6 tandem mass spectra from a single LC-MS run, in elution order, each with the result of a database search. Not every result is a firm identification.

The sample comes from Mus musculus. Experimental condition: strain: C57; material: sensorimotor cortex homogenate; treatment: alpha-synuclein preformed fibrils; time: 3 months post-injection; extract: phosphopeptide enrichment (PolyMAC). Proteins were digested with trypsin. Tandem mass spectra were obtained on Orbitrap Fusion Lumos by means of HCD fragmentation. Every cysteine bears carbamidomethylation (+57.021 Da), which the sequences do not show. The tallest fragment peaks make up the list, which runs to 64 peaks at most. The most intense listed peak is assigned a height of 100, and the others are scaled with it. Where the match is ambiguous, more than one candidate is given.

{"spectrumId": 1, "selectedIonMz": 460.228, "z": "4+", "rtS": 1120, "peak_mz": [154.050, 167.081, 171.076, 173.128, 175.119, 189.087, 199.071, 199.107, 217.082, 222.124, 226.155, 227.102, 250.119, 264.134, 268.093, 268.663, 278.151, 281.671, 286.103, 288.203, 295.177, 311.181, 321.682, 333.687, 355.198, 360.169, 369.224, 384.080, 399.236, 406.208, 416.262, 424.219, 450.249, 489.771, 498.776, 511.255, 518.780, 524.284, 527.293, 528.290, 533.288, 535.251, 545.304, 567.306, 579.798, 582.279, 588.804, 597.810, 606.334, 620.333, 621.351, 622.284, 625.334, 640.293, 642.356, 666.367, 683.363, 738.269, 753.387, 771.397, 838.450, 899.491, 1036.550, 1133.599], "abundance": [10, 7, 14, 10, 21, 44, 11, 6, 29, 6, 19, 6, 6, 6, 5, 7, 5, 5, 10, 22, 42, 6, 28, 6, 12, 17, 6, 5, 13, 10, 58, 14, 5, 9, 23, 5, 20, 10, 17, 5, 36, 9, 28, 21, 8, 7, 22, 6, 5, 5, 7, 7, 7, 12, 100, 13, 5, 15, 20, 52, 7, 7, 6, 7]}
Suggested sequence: DFVT[Phospho]ISPVQPEELQR
Posterior probability: 30%
Other contenders: AAPGQQLPES[Phospho]LRATYR [10%]
Identified fragments (top candidate): 175.119 = y1, 399.236 = y3-NH3, 416.262 = y3, 527.293 = y4-H2O, 545.304 = y4, 753.387 = y6-H2O, 771.397 = y6

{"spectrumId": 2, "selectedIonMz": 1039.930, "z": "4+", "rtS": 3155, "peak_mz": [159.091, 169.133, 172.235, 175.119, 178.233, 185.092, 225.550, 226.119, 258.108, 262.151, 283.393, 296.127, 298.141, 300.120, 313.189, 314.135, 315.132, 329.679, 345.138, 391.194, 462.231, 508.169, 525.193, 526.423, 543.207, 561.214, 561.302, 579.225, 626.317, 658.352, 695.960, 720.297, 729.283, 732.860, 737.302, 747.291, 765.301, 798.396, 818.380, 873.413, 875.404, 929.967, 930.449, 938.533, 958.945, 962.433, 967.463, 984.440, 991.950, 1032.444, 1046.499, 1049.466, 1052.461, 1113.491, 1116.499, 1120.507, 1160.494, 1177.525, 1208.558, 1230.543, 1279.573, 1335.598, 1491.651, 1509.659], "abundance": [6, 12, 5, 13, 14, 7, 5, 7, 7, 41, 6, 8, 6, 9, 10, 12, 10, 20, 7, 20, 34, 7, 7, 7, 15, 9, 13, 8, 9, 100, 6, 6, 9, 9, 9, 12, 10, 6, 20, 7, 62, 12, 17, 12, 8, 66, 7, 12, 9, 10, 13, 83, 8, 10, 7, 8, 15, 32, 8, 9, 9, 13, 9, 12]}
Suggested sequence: TSSSSEWPSEPSKGNS[Phospho]LDSDECSLSSGTQSSGCPVAESR
Posterior probability: 25%
Other contenders: TSSSSEWPSEPS[Phospho]KGNSLDSDECSLSSGTQSSGCPVAESR [20%]; TSSSSEWPS[Phospho]EPSKGNSLDSDECSLSSGTQSSGCPVAESR [20%]; TSSSSEWPSEPSKGNSLDS[Phospho]DECSLSSGTQSSGCPVAESR [10%]
Identified fragments (top candidate): 159.091 = imm(W), 175.119 = y1, 185.092 = int(PS), 258.108 = b3-H2O, 262.151 = y2, 296.127 = int(PSE-H2O), 313.189 = int(PSK), 314.135 = int(PSE), 329.679 = y6++, 345.138 = b4-H2O, 391.194 = y3, 462.231 = y4, 561.214 = b6-H2O, 561.302 = y5, 579.225 = b6, 626.317 = int(PSEPSK), 658.352 = y6, 747.291 = b7-H2O, 765.301 = b7, 818.380 = y7, 875.404 = y8, 962.433 = y9, 1032.444 = y10-NH3, 1049.466 = y10, 1160.494 = y11-NH3, 1177.525 = y11, 1335.598 = y13, 1491.651 = y15-H2O, 1509.659 = y15

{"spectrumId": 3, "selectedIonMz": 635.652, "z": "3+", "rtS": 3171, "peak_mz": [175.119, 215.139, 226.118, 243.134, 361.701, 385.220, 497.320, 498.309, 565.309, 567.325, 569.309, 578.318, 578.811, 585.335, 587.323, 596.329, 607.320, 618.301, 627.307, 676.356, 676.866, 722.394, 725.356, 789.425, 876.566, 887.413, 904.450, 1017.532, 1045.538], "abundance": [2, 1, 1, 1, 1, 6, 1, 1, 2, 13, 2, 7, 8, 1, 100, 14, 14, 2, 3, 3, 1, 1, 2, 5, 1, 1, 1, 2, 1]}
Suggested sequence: LENVPQLNLDKS[Phospho]PTEK
Posterior probability: 55%
Other contenders: n/a
Identified fragments: 215.139 = a2, 243.134 = b2, 676.356 = y12-H3PO4++, 725.356 = y12++, 887.413 = y15-H2O++

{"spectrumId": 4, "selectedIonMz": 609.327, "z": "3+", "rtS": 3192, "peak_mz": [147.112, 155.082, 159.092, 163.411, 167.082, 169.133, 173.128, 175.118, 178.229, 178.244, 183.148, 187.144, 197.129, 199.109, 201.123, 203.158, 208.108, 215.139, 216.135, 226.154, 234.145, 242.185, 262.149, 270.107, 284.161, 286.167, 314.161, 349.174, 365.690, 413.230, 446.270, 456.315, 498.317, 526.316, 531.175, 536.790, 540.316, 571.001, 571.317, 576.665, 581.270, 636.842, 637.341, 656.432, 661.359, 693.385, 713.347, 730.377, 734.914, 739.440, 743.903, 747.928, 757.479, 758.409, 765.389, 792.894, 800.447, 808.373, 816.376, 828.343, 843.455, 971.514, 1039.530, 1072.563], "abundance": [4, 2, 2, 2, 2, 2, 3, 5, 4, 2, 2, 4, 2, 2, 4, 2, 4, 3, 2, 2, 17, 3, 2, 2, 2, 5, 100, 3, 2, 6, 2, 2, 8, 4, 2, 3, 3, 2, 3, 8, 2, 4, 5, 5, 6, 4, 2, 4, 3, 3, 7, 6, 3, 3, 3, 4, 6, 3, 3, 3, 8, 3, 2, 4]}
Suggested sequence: KLTISLTQLS[Phospho]PSKDSK
Posterior probability: 98%
Other contenders: n/a
Identified fragments: 147.112 = y1, 216.135 = y2-H2O, 234.145 = y2, 242.185 = b2, 349.174 = y3, 365.690 = y7-H3PO4++, 456.315 = b4, 526.316 = b5-NH3, 536.790 = y10-H3PO4++, 576.665 = p-H3PO4+++, 636.842 = y12-H3PO4++, 637.341 = y12-H3PO4++ iso1, 656.432 = b6, 693.385 = y13-H3PO4++, 730.377 = y7-H3PO4, 743.903 = y14-H3PO4++, 747.928 = b14-H3PO4++, 757.479 = b7, 792.894 = y14++, 800.447 = y15-H3PO4++, 828.343 = y7, 843.455 = y8-H3PO4, 971.514 = y9-H3PO4, 1072.563 = y10-H3PO4

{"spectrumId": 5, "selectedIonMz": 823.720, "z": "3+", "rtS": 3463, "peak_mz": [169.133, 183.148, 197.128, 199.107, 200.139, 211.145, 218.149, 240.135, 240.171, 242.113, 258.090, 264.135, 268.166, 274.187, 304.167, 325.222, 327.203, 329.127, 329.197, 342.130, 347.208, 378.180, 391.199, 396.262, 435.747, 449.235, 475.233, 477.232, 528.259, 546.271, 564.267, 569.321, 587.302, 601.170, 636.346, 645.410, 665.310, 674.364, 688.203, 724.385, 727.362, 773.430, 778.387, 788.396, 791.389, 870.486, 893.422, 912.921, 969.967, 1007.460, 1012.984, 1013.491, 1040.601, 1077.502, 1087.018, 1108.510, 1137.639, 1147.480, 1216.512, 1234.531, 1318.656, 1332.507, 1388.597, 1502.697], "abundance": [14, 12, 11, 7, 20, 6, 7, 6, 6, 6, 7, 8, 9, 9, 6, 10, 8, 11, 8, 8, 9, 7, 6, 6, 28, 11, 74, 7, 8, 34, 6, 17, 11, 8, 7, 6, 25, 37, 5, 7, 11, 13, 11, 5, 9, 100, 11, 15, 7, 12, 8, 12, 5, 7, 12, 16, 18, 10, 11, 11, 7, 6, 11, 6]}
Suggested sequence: AKFSIGS[Phospho]DEDDSPGLPVKAPCAK
Posterior probability: 45%
Other contenders: AKFS[Phospho]IGSDEDDSPGLPVKAPCAK [30%]; AKFSIGSDEDDS[Phospho]PGLPVKAPCAK [20%]
Identified fragments (top candidate): 169.133 = int(PV-CO), 183.148 = int(LP-CO), 197.128 = int(PV), 200.139 = b2, 211.145 = int(LP), 218.149 = y2, 242.113 = int(SPG), 258.090 = int(PC), 268.166 = int(PGL), 325.222 = int(PVK), 329.127 = int(APC), 329.197 = b3-H2O, 347.208 = b3, 378.180 = y3, 396.262 = int(PVKA), 435.747 = y8++, 475.233 = y4, 546.271 = y5, 569.321 = y11++, 674.364 = y6, 773.430 = y7, 788.396 = b8-H3PO4, 870.486 = y8, 912.921 = y18-H3PO4++, 1012.984 = y20-H3PO4++, 1013.491 = y20-H3PO4++ iso1, 1040.601 = y10, 1077.502 = b21-H3PO4++, 1137.639 = y11, 1147.480 = b11-H3PO4, 1234.531 = b12-H3PO4, 1332.507 = b12, 1388.597 = b14-H3PO4

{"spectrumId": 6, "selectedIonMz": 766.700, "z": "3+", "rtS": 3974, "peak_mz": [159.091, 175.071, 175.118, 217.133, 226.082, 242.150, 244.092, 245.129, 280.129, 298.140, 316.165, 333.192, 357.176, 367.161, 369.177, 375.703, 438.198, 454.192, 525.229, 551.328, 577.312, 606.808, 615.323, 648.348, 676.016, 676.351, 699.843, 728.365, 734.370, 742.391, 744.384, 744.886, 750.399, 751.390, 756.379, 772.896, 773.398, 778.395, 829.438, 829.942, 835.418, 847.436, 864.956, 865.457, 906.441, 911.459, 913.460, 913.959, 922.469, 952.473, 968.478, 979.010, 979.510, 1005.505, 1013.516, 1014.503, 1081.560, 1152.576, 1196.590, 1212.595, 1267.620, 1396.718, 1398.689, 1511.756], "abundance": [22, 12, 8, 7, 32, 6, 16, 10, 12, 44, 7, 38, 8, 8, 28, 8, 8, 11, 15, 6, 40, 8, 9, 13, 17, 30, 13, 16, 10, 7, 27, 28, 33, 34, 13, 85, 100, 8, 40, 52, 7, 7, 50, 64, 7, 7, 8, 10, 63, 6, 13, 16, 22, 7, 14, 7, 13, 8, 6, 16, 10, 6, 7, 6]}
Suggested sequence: SSS[Phospho]LDALGPARKEEEAPFWK
Posterior probability: 95%
Other contenders: n/a
Identified fragments: 159.091 = imm(W), 175.071 = b2, 242.150 = int(ALG), 244.092 = b3-H3PO4, 280.129 = int(EAP-H2O), 298.140 = int(EAP), 316.165 = y2-NH3, 333.192 = y2, 357.176 = b4-H3PO4, 577.312 = y4, 648.348 = y5, 744.384 = y12++, 744.886 = y12++ iso1, 772.896 = y13++, 773.398 = y13++ iso1, 829.438 = y14++, 829.942 = y14++ iso1, 864.956 = y15++, 865.457 = y15++ iso1, 906.441 = y7, 913.460 = y16-H2O++, 913.959 = y16-NH3++, 922.469 = y16++, 979.010 = y17++, 979.510 = y17++ iso1, 1013.516 = y18-H3PO4++